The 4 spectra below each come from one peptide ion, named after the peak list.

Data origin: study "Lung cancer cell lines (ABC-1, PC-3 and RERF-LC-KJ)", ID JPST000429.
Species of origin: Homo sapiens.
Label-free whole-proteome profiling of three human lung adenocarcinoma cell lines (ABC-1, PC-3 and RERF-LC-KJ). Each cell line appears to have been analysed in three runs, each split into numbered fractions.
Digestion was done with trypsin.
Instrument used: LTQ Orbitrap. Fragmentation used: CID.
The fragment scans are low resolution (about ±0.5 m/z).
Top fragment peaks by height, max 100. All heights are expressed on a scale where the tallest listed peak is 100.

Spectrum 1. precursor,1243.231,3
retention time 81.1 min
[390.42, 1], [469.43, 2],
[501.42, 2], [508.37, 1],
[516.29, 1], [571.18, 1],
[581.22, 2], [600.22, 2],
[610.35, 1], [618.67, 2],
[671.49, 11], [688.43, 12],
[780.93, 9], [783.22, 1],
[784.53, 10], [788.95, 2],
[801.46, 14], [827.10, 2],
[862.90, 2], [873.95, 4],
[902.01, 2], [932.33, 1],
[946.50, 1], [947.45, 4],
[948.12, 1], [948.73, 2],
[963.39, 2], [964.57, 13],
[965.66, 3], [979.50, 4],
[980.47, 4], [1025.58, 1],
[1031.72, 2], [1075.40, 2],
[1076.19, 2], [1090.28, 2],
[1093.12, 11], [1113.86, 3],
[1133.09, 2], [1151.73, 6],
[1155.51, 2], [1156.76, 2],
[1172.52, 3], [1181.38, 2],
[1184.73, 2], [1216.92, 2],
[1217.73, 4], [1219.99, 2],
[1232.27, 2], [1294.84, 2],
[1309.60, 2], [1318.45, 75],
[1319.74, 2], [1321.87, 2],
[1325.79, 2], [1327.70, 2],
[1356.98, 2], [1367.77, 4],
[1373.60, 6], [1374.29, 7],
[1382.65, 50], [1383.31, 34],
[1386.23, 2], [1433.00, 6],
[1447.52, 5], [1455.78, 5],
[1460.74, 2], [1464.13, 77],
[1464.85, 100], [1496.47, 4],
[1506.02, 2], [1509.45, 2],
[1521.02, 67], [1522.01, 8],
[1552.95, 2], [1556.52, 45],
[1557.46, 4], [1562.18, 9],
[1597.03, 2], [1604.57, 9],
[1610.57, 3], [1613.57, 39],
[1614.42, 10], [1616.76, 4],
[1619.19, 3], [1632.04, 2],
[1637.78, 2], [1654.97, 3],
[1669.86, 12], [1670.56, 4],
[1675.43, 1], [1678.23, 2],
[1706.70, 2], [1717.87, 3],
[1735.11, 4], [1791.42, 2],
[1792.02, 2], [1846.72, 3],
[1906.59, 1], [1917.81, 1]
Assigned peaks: 780.93 -> y13++; 873.95 -> y14++; 1090.28 -> y17++; 1318.45 -> y21++; 1382.65 -> y22++; 1464.13 -> y23++; 1521.02 -> y24++; 1556.52 -> y25++; 1613.57 -> y26++; 1669.86 -> y27++; 688.43 -> b6; 801.46 -> b7; 964.57 -> b8; 1562.18 -> b25++; 1373.60 -> y22-H2O++; 671.49 -> b6-NH3; 784.53 -> b7-NH3; 947.45 -> b8-NH3; 1604.57 -> y26-H2O++ or y26-NH3++; 965.66 -> b8 13C
Suggested sequence: FEIINAIYEPTEEEC[+71.0371]EWKPDEEDEISEELK
ID confidence: strong, 90%
From protein: Nucleosome assembly protein 1-like 1 (NAP1L1, P55209)
Location: 118-147
Organism: Homo sapiens

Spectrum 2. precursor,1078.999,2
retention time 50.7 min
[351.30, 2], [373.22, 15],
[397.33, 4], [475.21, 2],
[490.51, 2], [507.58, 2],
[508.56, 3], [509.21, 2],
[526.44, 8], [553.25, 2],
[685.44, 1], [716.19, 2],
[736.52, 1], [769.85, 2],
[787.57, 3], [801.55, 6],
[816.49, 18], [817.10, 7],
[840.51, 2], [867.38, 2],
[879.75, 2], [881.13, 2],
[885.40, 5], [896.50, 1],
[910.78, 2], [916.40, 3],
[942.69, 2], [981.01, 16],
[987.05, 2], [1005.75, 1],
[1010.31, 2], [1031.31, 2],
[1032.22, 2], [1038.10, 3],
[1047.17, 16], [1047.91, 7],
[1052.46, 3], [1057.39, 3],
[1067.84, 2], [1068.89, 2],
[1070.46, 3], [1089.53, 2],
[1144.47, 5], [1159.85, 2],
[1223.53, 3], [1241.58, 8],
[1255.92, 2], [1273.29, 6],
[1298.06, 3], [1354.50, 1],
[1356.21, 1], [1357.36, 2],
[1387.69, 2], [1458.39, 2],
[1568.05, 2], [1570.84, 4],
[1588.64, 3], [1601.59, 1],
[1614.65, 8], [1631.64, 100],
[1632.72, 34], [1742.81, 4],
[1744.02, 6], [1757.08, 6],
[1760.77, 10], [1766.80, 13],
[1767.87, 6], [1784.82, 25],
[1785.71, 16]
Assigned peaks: 373.22 -> y3; 801.55 -> y7; 916.40 -> y8; 1031.31 -> y9; 1144.47 -> y10; 1631.64 -> y14; 816.49 -> y14++; 1760.77 -> y15; 881.13 -> y15++; 981.01 -> y17++; 397.33 -> b4; 885.40 -> b8; 1241.58 -> b11; 1784.82 -> b16; 1742.81 -> y15-H2O; 867.38 -> b8-H2O; 1223.53 -> b11-H2O; 1766.80 -> b16-H2O; 1632.72 -> y14 13C; 1785.71 -> b16 13C
Suggested sequence: PVTVEPM(ox)DQLDDEEGLPEK
ID confidence: strong, 90%
Mods: oxidation on M7
Formula: C91H145N21O37S
Matched intensity: 66%
Bond coverage: 9 of 18

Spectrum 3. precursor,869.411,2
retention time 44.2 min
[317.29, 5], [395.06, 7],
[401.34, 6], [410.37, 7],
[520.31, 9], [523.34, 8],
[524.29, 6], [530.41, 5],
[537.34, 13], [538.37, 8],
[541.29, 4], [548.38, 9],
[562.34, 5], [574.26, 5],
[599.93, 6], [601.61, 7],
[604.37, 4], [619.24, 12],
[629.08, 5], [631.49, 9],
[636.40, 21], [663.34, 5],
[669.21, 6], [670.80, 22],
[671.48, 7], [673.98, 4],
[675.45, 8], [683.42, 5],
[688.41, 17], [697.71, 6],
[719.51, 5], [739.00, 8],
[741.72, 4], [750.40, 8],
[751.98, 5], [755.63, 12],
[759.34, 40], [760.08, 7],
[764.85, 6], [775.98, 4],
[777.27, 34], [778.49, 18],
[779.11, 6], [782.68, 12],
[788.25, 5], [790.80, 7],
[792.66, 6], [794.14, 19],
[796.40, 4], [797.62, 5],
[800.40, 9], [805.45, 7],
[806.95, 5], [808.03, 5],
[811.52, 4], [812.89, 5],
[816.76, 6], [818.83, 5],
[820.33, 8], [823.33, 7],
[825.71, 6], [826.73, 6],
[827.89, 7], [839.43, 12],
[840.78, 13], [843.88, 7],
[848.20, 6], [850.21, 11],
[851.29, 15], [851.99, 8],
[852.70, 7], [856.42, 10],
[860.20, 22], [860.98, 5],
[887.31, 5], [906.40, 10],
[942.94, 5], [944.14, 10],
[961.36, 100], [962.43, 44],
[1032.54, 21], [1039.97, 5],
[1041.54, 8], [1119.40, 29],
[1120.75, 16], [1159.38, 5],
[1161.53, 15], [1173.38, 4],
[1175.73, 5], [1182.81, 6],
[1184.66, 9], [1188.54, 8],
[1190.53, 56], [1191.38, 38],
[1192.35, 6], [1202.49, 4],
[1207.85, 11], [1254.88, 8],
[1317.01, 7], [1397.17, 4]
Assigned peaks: 537.34 -> y4; 636.40 -> y5; 961.36 -> y8; 1032.54 -> y9; 1119.40 -> y10; 1190.53 -> y11; 548.38 -> b5; 619.24 -> b6; 777.27 -> b8; 688.41 -> b7-H2O; 759.34 -> b8-H2O; 856.42 -> b9-H2O; 520.31 -> a5 or y4-NH3; 860.20 -> prec-H2O++; 962.43 -> y8 13C; 1191.38 -> y11 13C
Suggested sequence: FDEGVASAPEVVDM(ox)QK
ID confidence: very strong, 99%
Mods: oxidation on M14
Formula: C74H116N18O28S
Matched intensity: 43%
Bond coverage: 6 of 15
From protein: Activating signal cointegrator 1 complex subunit 2 (ASCC2, Q9H1I8)
Location: 102-117
Organism: Homo sapiens

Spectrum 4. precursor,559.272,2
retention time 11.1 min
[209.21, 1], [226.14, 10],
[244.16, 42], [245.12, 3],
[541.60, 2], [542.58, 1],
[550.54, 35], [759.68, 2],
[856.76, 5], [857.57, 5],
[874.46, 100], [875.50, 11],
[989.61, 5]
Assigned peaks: 874.46 -> y7; 989.61 -> y8; 226.14 -> b2-H2O; 244.16 -> b2 or y2; 550.54 -> prec-H2O++; 875.50 -> y7 13C
Suggested sequence: KDEEKEDPK
ID confidence: very strong, 99%
Mods: none
Formula: C46H76N12O20
Matched intensity: 91%
Bond coverage: 2 of 8
From protein: Nucleosome assembly protein 1-like 1 (NAP1L1, P55209)
Location: 157-165
Organism: Homo sapiens